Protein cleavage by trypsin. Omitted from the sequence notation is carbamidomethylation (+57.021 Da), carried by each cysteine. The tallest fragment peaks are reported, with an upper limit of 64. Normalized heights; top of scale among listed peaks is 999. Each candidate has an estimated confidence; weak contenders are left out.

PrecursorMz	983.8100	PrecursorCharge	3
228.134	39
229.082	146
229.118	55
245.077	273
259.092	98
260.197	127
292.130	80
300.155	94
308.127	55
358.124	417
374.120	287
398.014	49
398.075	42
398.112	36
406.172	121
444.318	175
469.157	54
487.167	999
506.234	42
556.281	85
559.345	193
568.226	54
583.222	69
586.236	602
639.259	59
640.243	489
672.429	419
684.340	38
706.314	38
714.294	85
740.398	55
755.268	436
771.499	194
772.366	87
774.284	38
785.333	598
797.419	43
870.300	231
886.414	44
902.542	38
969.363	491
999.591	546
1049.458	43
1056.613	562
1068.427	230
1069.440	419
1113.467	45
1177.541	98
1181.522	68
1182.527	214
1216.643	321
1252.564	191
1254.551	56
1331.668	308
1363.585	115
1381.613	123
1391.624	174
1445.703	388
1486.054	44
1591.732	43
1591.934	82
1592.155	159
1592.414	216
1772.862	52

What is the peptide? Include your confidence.
GEKPTMQNYQVDLNDCGPMVLDALIK
Match probability: 99%

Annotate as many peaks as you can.
ion	m/z
y2	260.197
y4	444.318
y5	559.345
y6	672.429
y7	771.499
y8	902.542
y9	999.591
y10	1056.613
y11	1216.643
y12	1331.668
y13	1445.703
b7	772.366
b8	886.414
b10	1177.541
b12	1391.624
internal-LDA	300.155
internal-QNY	406.172
internal-PMVLD	556.281

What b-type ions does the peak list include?
b7, b8, b10 and b12.

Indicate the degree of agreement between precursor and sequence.
Theory gives m/z 983.8100; the error is then 0.0 ppm.